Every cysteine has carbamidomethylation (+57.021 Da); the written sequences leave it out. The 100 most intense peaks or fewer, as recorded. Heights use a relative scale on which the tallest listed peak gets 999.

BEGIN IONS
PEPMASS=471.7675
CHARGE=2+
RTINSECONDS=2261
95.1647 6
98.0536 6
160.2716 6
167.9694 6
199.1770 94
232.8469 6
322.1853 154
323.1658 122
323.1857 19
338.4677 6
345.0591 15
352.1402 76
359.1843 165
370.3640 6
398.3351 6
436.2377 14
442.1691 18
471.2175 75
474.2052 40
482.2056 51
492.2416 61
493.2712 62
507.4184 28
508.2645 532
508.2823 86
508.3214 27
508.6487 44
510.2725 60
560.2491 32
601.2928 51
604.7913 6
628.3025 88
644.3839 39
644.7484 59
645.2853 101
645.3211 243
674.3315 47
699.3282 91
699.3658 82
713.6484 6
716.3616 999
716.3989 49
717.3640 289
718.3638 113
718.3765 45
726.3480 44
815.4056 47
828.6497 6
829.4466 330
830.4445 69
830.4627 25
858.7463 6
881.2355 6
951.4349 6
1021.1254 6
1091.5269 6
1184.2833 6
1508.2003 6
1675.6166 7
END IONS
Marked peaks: 322.1853 y2, 508.2645 y3, 645.3211 y4, 323.1658 y4²⁺, 716.3616 y5, 829.4466 y6, 628.3025 y4-NH3, 699.3282 y5-NH3, 199.1770 a2, 323.1857 y2 M+1, 717.3640 y5 M+1, 718.3638 y5 M+2, 830.4445 y6 M+1
Top candidate: LIAHWFR (99%)
Modified residues: none | Error: -3.3 ppm | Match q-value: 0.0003 | Protein's organism: Homo sapiens | Neutral mass: 941.520 Da | Residues the ladder does not order: F6-R7

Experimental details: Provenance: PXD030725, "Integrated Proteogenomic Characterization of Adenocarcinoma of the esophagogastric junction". Sample: Homo sapiens. Conditions of this sample: material: esophagogastric junction tissue. Digest: trypsin. Instrument: autoflex.